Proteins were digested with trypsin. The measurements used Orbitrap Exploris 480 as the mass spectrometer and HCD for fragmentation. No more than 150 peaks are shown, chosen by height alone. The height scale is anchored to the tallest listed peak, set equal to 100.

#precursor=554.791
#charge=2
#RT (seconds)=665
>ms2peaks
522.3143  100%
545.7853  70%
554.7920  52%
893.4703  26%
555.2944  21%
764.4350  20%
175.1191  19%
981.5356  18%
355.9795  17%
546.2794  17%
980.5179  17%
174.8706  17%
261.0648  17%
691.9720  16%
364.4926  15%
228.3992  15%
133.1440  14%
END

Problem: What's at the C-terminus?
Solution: Arginine [R].

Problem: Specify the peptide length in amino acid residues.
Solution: It contains 9 residues.

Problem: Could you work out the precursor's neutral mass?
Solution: The neutral mass is 1107.567 Da, from (m/z − 1.00728) × 2.

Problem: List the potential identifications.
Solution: QSEELPLHR (0.99)

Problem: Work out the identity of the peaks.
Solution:
| m/z | ion |
|---|---|
| 175.1191 | y(1)+ |
| 522.3143 | y(4)+ |
| 764.4350 | y(6)+ |
| 893.4703 | y(7)+ |
| 980.5179 | y(8)+ |
| 545.7853 | parent-H2O++ |
| 546.2794 | parent-NH3++ |
| 554.7920 | parent++ |
| 555.2944 | parent++ isotope |

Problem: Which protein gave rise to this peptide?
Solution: Uncharacterized protein (CPZ25_012510, A0A4P9C927), residues 64 to 72.

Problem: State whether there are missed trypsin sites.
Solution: It has none.

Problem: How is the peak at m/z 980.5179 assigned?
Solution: The signal at m/z 980.5179 corresponds to y(8)+, namely the last 8 residues (SEELPLHR), charge 1+.

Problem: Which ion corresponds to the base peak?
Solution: It is y(4)+ at m/z 522.3143: the last 4 residues (PLHR), charge 1+.